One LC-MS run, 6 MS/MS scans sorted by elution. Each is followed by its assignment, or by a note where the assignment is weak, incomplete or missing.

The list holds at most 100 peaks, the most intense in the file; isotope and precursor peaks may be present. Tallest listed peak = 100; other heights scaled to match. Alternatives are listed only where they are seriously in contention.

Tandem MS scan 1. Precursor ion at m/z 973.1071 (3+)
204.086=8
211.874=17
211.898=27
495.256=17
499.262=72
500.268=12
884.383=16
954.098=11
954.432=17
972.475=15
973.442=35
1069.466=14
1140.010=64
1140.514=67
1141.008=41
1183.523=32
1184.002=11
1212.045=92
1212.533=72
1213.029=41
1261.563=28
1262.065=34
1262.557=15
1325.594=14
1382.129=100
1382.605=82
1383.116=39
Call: unknown

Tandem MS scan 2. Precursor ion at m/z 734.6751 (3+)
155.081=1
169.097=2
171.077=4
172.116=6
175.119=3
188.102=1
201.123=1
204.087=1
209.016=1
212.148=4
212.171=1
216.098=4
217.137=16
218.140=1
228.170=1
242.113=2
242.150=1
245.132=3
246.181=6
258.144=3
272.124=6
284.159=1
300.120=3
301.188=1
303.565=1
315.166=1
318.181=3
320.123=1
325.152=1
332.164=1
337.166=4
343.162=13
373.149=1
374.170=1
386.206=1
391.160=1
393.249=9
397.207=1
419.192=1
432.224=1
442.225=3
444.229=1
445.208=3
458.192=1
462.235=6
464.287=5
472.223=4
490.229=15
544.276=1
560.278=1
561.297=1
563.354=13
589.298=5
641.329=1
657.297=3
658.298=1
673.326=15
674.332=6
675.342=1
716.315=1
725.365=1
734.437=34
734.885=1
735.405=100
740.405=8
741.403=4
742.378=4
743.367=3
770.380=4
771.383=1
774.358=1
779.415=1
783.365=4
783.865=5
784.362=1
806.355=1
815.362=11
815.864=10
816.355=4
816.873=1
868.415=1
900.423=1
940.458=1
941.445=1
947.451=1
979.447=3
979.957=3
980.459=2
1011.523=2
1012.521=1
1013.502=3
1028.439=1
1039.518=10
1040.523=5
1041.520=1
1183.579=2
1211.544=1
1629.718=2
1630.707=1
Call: unknown

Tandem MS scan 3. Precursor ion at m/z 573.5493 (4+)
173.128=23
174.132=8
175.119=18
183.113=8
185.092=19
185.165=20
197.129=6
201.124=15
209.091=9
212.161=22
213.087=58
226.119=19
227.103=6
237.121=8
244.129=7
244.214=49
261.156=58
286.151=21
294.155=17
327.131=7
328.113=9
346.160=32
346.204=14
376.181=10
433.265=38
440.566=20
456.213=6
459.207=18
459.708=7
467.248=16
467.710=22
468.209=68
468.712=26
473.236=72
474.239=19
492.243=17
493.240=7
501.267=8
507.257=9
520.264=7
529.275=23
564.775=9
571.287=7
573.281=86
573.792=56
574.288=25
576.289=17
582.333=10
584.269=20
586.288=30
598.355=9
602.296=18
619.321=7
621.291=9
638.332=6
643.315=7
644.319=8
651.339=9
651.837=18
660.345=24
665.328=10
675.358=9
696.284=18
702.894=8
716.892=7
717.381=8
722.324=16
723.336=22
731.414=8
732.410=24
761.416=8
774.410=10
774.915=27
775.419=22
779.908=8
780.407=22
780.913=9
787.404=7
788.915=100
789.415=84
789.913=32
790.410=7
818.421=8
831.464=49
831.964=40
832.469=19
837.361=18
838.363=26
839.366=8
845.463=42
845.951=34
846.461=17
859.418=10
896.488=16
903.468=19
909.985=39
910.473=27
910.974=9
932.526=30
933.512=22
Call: ATRVPGHEDRVTISGLEPDNK
Est. probability: 0.90
Lower-ranked matches: none close
Assignments: y4++ (237.12) | y2-NH3 (244.13) | y2 (261.16) | PDN internal (327.13) | y3 (376.18) | b12+++ (440.57) | y4-NH3 (456.21) | y4 (473.24) | y4 isotope (474.24) | b6 (582.33) | y5-H2O (584.27) | b12-H2O++ (651.34) | b12-NH3++ (651.84) | b12++ (660.35) | b13++ (716.89) | b15-H2O++ (779.91) | b15-NH3++ (780.41) | b15-NH3++ isotope (780.91) | b15++ (788.92) | b15++ isotope (789.42) | b15++ 2nd isotope (789.91) | b15++ 3rd isotope (790.41) | b16++ (845.46) | y8 (859.42) | b17++ (909.99)

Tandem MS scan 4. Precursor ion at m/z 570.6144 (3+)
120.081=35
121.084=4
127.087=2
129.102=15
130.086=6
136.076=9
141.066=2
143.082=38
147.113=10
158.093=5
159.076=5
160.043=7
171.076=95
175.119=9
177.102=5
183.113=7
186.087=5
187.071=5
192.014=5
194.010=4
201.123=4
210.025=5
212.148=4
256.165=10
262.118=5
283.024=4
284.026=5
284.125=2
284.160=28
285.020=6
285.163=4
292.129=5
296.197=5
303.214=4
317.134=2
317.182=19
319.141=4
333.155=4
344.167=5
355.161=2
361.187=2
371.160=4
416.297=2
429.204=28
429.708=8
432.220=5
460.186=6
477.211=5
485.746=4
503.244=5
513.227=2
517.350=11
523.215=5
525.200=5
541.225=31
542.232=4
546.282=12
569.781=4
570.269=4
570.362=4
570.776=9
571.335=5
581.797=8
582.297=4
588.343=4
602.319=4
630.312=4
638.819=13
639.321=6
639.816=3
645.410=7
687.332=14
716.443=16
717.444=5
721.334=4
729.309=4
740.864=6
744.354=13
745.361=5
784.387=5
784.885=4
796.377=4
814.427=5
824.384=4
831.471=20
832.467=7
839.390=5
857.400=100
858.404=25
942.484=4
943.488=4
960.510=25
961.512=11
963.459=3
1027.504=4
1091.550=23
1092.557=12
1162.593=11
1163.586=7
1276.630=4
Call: AASGFNAMEDAQTLRK
Est. probability: 0.99
Lower-ranked matches: none close
Assignments: F immonium (120.08) | F immonium isotope (121.08) | y1-H2O (129.10) | y1-NH3 (130.09) | b2 (143.08) | y1 (147.11) | SGF internal (292.13) | y2 (303.21) | GFN internal (319.14) | FNA internal (333.16) | y3 (416.30) | y4 (517.35) | y9++ (546.28) | y10++ (581.80) | y10++ isotope (582.30) | y11-NH3++ (630.31) | y11++ (638.82) | y11++ isotope (639.32) | y5 (645.41) | y6 (716.44) | y6 isotope (717.44) | y13++ (740.86) | y14++ (784.39) | y14++ isotope (784.89) | y7 (831.47) | y8 (960.51) | y8 isotope (961.51) | y9 (1091.55) | y9 isotope (1092.56) | y10 (1162.59) | y11 (1276.63)

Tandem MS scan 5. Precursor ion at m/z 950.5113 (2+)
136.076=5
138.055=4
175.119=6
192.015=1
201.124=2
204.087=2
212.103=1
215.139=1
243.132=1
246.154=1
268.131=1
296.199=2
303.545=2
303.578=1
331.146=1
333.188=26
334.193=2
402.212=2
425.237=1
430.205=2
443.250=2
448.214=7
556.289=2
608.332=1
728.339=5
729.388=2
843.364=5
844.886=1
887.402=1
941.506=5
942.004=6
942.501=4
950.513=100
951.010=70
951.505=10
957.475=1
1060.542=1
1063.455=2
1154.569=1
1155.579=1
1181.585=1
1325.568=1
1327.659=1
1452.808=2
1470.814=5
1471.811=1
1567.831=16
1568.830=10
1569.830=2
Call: LSLEIEQLELQRDSAR
Est. probability: 0.90
Lower-ranked matches: none close
Assignments: y1 (175.12) | b2 (201.12) | LE-CO internal (215.14) | LE internal (243.13) | y2 (246.15) | b3-H2O (296.20) | y3 (333.19) | y3 isotope (334.19) | b4-H2O (425.24) | y4-H2O (430.21) | b4 (443.25) | y4 (448.21) | y10++ (608.33) | y12++ (729.39) | prec-H2O++ (941.51) | prec-H2O++ isotope (942.00) | prec-H2O++ 2nd isotope (942.50) | prec++ (950.51) | prec++ isotope (951.01) | prec++ 2nd isotope (951.51) | y8-NH3 (957.48) | y11-NH3 (1327.66) | b12 (1452.81) | b13 (1567.83) | b13 isotope (1568.83) | b13 2nd isotope (1569.83)

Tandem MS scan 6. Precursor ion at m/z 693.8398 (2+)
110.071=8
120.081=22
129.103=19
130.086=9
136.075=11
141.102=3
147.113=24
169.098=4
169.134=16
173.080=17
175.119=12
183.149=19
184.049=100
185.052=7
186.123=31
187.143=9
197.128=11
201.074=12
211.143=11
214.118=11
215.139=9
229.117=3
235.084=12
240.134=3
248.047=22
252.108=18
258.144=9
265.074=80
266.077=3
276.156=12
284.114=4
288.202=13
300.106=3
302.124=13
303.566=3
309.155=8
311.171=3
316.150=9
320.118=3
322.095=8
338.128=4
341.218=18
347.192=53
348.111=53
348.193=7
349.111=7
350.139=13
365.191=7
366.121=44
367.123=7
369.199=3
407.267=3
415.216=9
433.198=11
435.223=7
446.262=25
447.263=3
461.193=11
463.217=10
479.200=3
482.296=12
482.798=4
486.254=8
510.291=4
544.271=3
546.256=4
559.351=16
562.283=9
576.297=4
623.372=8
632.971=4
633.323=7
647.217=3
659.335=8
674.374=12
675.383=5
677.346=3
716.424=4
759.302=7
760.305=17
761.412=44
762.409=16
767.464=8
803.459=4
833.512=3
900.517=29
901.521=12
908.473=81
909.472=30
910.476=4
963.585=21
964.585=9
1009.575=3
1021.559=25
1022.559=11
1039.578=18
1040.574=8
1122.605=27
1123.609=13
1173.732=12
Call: not identified

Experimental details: Origin (species): Homo sapiens. Human aortic valve leaflets from heart transplant donors (controls) and from patients with calcific aortic valve disease, the latter split into noncalcified and calcified regions, were profiled by extracellular matrix proteomics to study hyalectan remodelling. This dataset holds the guanidine hydrochloride (core matrisome) extracts. Sample conditions: material: aortic valve leaflet; extract: 4 M guanidine hydrochloride extract (core matrisome), deglycosylated. Proteins were subjected to digestion with trypsin. Fragmentation was carried out by HCD, with Q Exactive HF as the instrument.